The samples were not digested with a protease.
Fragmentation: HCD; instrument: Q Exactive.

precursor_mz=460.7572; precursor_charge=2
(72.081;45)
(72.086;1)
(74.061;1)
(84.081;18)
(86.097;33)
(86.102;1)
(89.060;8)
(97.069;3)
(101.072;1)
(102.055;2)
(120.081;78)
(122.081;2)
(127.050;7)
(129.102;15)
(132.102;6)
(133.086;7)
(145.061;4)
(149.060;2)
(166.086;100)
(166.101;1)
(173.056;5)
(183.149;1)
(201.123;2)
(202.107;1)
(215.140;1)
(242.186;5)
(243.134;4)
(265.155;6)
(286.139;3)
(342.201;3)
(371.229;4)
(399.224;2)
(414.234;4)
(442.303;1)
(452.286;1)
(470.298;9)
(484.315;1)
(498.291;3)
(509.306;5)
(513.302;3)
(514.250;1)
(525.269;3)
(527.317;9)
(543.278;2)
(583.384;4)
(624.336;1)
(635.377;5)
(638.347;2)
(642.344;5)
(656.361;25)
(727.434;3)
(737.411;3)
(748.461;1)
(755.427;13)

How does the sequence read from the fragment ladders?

Converting the precursor at m/z 460.7572 (2+) to neutral mass gives 919.500 Da.

Starting from water plus a proton (19.018), the y series reads from the C-terminus:
y1 166.086: +147.068 = F
y2 265.155: +99.069 = V
y(n) 635.377: +370.222 = a stretch of undetermined residues
y(n) 748.461: +113.084 = L/I
How far from the last y ion to MH+? 172.05 = a gap that fits D + G (order open)

b series read N-terminus first; origin at a proton (1.007):
b2 173.056: +172.049 = a gap that fits D + G (order open)
b3 286.139: +113.083 = L/I
b4 414.234: +128.095 = K
b5 527.317: +113.083 = L/I
b6 656.361: +129.044 = E
b7 755.427: +99.066 = V
From the end of the b ladder to the whole peptide (MH+, less water): 147.07 = F

From these steps alone: <gap 172.049>LKLEVF. I and L are not distinguished.

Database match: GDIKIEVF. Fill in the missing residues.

- GD: calculated 172.048, observed 172.049
Its calculated mass is 919.501 Da, and the precursor gives 919.500.

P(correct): 0.99
Explained peaks:
- 166.086: y1
- 265.155: y2
- 635.377: y5
- 748.461: y6
- 173.056: b2
- 286.139: b3
- 414.234: b4
- 527.317: b5
- 656.361: b6
- 755.427: b7
- 509.306: b5-H2O
- 638.347: b6-H2O
- 145.061: a2
- 727.434: a7
- 215.140: int. IE-CO
- 242.186: int. IK
- 243.134: int. IE
- 342.201: int. IEV
- 371.229: int. KIE
- 470.298: int. DIKI
- 484.315: int. IKIE
- 72.081: imm. V
- 84.081: imm. K-NH3
- 86.097: imm. L/I
- 102.055: imm. E
- 120.081: imm. F